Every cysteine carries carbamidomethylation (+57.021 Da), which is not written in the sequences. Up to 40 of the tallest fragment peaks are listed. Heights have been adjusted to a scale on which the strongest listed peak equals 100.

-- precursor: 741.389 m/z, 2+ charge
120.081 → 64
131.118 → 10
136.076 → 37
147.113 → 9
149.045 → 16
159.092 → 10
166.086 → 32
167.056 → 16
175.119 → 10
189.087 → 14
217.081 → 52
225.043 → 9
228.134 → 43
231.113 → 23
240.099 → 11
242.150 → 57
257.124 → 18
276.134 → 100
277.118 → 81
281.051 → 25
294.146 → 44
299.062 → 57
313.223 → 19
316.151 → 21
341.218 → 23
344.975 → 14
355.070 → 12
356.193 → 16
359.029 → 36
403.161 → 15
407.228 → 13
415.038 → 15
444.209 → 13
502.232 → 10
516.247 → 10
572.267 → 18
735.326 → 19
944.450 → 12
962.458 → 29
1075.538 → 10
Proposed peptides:
  SEVQQYLGGIIQF | near certain
Modified residues: none
Cleavages seen: 9 of 12
Protein's organism: Olea europaea
Cleavage: one end was not made by the enzyme
Order taken from the database: S1-E2, L7-G9
Peak labels:
120.081	imm F
136.076	imm Y
166.086	y(1)
189.087	a(2)
217.081	b(2)
228.134	int VQ
242.150	int IQ
257.124	int QQ
276.134	y(2)-H2O
277.118	y(2)-NH3
294.146	y(2)
316.151	b(3)
341.218	int LGGI
356.193	int VQQ
407.228	y(3)
444.209	b(4)
572.267	b(5)
735.326	b(6)
944.450	b(9)-H2O
962.458	b(9)
1075.538	b(10)

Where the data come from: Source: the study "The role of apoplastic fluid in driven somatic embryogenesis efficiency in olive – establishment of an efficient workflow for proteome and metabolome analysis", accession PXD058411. Source species: Olea europaea subsp. europaea. Sample conditions: strain: cultivar Galega vulgar, embryogenic line; material: conditioned culture medium (secretome). Proteolysis was carried out with trypsin. Which instrument? Orbitrap Exploris 240.